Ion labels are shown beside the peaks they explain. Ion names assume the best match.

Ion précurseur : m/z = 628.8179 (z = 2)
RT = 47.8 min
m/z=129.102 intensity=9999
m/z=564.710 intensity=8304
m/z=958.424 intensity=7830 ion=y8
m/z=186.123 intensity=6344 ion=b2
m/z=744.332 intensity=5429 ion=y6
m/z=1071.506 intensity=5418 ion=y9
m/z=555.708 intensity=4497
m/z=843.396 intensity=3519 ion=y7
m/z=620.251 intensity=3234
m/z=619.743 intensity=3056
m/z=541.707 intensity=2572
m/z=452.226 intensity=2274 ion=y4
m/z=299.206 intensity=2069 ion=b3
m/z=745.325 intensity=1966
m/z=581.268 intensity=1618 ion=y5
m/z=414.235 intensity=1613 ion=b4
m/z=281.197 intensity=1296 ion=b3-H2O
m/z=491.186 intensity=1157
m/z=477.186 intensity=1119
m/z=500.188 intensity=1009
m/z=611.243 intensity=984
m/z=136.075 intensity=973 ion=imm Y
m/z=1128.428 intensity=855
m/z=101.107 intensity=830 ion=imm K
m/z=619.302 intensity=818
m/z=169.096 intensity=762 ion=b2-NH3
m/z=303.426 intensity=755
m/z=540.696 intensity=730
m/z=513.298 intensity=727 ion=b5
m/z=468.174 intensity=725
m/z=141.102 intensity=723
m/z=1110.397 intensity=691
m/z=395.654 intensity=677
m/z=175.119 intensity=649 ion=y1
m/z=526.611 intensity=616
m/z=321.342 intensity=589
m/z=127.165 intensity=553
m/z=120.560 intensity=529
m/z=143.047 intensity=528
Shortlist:
1) GKIDVYEGYGR [very high, 99%]
Mods: none | Calculated monoisotopic mass: 1255.6197 Da | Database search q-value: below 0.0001 | Protein: Dihydrolipoyl dehydrogenase (BATR1942_10335, A0ABN3ZAN1) | Position in protein: 105-115 | Protein's organism: Bacillus atrophaeus | Order not shown by the fragments: G1-K2, G8-G10

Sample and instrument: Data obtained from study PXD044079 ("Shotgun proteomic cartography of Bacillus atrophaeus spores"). The sample was sourced from Bacillus atrophaeus ATCC 9372. Experimental condition: strain: ATCC 9372; material: spores; extract: SDS-PAGE single band, trypsin digest. enzyme=trypsin. Source instrument: Q Exactive HF.